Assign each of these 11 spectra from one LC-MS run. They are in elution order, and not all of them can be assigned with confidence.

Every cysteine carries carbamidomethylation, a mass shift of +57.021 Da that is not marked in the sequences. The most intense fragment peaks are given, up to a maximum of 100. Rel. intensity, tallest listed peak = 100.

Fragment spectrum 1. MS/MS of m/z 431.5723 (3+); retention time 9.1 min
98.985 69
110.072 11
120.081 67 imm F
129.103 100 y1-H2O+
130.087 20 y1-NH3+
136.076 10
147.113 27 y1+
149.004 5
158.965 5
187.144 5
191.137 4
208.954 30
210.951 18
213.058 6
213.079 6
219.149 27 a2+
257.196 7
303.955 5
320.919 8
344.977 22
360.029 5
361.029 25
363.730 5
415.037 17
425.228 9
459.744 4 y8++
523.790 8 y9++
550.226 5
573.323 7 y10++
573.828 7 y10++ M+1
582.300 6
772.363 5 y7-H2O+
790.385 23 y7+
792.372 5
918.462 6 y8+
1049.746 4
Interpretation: FVKKPDDGKMK
How sure: probable
Mods: none
Intensity explained: 51%
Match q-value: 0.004
Protein: Lactoylglutathione lyase (Glo1, Q9CPU0)
Residues: 149-159
Protein's organism: Mus musculus
Order not fixed by the main ion series: P5-M10

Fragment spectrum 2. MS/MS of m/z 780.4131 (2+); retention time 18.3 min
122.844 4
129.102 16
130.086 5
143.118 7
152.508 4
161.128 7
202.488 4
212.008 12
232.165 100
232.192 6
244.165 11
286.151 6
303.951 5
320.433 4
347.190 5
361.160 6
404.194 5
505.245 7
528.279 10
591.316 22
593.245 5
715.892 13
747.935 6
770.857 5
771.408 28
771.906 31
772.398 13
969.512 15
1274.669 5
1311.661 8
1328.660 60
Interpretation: no reliable match

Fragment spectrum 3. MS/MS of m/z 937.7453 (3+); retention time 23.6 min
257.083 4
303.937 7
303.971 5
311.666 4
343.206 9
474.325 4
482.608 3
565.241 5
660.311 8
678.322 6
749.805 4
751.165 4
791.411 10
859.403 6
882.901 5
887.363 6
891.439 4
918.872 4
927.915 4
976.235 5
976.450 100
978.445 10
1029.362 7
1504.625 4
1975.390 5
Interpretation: not identified

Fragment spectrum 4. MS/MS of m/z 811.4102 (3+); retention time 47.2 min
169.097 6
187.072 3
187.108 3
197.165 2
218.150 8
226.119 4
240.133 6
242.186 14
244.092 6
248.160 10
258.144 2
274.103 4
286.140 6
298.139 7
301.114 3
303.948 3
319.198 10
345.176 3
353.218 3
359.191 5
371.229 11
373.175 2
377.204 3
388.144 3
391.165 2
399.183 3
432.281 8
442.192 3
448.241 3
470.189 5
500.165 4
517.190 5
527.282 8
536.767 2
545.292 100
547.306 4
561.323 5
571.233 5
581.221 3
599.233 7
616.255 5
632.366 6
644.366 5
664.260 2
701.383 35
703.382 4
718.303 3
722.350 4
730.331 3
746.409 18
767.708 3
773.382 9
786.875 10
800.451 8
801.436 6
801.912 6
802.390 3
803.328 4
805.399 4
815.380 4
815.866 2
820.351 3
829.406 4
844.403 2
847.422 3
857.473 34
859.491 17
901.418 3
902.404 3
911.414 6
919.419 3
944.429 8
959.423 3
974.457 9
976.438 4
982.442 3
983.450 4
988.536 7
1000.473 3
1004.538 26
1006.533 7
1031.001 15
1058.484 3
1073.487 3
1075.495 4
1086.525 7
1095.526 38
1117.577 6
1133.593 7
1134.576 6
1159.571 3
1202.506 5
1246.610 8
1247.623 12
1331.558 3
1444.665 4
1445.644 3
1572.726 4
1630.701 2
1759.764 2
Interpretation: unidentified
Seems to contain ions of: IKELTERAEDEEEINAELTAK (3+, m/z 811.08): 218.150 y2+ | 242.186 b2+ | 319.198 y3+ | 371.229 b3+ | 432.281 y4+ | 561.323 y5+ | 632.366 y6+ | 746.409 y7+ | 859.491 y8+ | 988.536 y9+ | 1117.577 y10+ | 1246.610 y11+

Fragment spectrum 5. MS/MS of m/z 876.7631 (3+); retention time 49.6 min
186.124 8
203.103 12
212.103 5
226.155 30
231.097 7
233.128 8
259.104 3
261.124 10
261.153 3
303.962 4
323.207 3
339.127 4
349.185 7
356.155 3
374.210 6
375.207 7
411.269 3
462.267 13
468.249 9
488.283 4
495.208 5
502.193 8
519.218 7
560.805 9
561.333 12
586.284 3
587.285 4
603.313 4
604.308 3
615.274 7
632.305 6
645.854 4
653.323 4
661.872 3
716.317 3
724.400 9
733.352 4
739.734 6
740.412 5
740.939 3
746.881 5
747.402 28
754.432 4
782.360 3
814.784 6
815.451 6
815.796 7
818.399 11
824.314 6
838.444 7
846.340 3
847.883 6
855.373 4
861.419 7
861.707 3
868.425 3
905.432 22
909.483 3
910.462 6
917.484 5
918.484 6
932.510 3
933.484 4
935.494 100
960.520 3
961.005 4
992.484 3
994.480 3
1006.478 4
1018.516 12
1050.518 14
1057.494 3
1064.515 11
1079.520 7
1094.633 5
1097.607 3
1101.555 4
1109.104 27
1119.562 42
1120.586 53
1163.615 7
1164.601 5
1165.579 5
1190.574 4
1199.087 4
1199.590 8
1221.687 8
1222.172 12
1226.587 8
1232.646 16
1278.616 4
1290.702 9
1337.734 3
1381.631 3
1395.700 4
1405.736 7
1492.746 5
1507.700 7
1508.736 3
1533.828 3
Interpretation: no confident match

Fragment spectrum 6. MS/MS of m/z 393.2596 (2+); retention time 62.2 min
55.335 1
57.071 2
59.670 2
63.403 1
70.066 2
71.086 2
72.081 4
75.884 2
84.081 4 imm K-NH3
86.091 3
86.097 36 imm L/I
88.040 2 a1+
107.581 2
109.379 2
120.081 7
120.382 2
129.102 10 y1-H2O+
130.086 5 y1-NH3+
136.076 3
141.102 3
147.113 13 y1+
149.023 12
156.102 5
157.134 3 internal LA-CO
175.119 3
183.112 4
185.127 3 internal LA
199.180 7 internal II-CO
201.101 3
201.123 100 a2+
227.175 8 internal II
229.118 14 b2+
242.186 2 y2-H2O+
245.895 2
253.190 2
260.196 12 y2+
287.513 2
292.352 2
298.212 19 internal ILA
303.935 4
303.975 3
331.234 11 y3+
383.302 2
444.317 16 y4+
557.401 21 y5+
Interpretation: DIILALK
How sure: probable
Mods: none
Intensity explained: 78%
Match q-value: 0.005
Protein: Enoyl-CoA delta isomerase 2 (Eci2, Q9WUR2)
Residues: 169-175
Protein's organism: Mus musculus
Order not fixed by the main ion series: D1-I2

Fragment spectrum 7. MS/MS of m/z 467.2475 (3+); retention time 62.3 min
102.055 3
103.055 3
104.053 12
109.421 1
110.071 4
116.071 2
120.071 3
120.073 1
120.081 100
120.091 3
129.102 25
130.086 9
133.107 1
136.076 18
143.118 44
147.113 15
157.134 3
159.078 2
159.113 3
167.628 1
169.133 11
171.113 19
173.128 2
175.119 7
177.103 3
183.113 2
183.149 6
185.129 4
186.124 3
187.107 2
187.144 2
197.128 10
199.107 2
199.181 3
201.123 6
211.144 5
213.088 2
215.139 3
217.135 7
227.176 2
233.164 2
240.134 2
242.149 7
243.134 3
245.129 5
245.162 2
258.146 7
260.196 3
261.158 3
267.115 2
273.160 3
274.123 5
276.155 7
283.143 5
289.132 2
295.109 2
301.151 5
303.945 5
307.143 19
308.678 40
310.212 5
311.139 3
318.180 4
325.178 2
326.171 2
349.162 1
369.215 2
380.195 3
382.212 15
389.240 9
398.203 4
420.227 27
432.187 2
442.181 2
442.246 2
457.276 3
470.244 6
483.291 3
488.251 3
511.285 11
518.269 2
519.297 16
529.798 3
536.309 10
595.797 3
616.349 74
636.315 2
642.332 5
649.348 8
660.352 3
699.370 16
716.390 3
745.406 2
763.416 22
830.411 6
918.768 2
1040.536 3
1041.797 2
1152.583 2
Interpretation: unidentified
Seems to contain ions of: GIFPVLCK (2+, m/z 467.26): 147.113 y1+ | 171.113 b2+ | 307.143 y2+ | 318.180 b3+ | 420.227 y3+ | 519.297 y4+ | 616.349 y5+ | 763.416 y6+

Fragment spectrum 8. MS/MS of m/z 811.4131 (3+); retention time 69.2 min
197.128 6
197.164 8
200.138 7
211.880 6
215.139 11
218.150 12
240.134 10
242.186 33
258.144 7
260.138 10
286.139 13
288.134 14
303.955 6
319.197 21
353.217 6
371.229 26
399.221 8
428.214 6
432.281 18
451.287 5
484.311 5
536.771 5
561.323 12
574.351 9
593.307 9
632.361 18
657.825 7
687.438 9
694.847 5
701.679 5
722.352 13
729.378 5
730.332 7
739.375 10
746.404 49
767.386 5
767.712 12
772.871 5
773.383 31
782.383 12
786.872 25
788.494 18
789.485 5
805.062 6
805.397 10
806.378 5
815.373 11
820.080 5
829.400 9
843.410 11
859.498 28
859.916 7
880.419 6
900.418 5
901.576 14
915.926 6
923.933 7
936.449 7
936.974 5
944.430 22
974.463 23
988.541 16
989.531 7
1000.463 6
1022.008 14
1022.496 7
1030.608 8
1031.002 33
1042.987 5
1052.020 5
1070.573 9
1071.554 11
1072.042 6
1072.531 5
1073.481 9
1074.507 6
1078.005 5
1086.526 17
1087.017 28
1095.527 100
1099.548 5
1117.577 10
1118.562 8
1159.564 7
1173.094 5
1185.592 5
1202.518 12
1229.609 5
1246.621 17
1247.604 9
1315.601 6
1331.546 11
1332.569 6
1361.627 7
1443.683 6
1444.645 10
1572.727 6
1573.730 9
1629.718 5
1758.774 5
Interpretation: no confident match
Seems to contain ions of: IKELTERAEDEEEINAELTAK (3+, m/z 811.08): 218.150 y2+ | 242.186 b2+ | 319.197 y3+ | 371.229 b3+ | 432.281 y4+ | 484.311 b4+ | 561.323 y5+ | 632.361 y6+ | 746.404 y7+ | 1117.577 y10+ | 1246.621 y11+

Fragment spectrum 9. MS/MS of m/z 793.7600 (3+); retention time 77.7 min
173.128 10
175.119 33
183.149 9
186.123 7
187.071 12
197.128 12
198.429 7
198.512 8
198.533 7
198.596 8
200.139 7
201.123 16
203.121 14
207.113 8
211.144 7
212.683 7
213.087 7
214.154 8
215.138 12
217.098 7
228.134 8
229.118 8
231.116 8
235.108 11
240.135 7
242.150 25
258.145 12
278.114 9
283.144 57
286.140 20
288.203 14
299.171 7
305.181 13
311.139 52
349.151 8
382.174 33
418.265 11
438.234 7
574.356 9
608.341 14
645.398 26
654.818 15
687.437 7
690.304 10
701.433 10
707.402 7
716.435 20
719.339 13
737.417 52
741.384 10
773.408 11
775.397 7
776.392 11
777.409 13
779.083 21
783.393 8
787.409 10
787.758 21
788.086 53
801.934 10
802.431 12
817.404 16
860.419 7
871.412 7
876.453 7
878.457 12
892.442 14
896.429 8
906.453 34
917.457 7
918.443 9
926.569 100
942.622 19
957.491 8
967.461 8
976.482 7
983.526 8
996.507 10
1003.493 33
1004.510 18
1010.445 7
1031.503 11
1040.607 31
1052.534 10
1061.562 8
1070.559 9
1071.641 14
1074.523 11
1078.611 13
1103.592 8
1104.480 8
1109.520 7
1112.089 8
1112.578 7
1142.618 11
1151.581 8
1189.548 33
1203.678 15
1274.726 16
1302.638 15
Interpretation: no reliable match

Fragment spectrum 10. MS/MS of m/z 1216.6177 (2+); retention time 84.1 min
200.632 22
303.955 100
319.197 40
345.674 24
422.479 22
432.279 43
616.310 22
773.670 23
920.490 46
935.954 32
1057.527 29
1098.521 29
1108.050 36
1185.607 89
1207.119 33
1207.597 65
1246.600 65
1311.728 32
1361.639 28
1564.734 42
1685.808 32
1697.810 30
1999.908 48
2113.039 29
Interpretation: no confident match

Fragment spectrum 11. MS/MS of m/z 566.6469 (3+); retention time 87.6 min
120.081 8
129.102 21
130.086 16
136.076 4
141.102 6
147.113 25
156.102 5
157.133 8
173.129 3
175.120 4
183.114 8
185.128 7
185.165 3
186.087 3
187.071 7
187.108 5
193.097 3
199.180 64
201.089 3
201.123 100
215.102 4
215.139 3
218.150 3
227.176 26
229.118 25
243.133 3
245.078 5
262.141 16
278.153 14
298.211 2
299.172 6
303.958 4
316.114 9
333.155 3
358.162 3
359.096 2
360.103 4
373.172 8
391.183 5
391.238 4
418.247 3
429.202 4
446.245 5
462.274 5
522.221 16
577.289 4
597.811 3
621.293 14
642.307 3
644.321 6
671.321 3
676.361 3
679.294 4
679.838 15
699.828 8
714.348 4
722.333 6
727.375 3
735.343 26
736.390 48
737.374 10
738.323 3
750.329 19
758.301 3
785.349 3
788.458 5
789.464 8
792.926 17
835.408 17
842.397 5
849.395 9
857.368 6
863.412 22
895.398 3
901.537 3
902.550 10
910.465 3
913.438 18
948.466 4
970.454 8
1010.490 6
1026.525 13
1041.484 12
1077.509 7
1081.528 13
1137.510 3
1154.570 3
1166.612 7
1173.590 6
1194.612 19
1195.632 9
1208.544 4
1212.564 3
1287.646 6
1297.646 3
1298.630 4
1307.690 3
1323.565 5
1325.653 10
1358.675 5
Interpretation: unidentified

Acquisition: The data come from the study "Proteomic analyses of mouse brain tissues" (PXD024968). The sample was sourced from Mus musculus. The protein sample was treated with trypsin for digestion. For these measurements the instrument was Q Exactive HF and fragmentation was done by HCD.